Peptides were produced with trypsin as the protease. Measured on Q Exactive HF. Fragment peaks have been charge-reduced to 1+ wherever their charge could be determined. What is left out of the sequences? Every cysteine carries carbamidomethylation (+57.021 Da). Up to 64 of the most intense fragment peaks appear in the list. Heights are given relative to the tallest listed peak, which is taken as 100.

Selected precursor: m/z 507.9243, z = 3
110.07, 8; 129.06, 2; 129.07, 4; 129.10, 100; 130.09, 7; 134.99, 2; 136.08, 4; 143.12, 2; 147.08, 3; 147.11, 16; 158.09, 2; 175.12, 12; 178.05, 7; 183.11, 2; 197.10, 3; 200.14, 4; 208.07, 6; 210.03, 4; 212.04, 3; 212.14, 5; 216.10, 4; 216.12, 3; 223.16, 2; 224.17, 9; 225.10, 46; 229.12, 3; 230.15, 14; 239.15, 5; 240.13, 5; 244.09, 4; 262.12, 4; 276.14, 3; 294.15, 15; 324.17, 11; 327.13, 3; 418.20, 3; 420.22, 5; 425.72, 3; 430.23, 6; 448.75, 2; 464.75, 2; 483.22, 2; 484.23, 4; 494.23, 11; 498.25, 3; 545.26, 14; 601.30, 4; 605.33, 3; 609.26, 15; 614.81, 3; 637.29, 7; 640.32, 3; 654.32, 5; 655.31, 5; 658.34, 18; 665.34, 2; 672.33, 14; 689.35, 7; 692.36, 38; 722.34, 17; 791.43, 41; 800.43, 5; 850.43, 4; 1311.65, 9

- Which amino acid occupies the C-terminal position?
  K = lysine.

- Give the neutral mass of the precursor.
  Evaluating 3 × (m/z − 1.00728) gives 1520.751 Da.

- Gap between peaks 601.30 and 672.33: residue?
  A gap of 71.03 fits alanine (A), residue mass 71.04.

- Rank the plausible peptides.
  KQNETAKLDAEM[+15.9949]K
Probability correct: 99%

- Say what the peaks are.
  y1-H2O 129.10, y6-CH4SO 658.34, y6 722.34, y1 147.11, y5 609.26, y2 294.15, b6 672.33, y2-CH4SO 230.15, y5-CH4SO 545.26, y4 494.23, y1-NH3 130.09, y4-CH4SO 430.23, b7 800.43, b6-NH3 655.31, b2-H2O 239.15, b2-NH3 240.13, b6-H2O 654.32, y7 850.43, b5 601.30, y2-H2O 276.14, b11^2 614.81, y7^2 425.72, b4-NH3 483.22, b8-NH3^2 448.75

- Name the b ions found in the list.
  b5, b6, b7 and b11.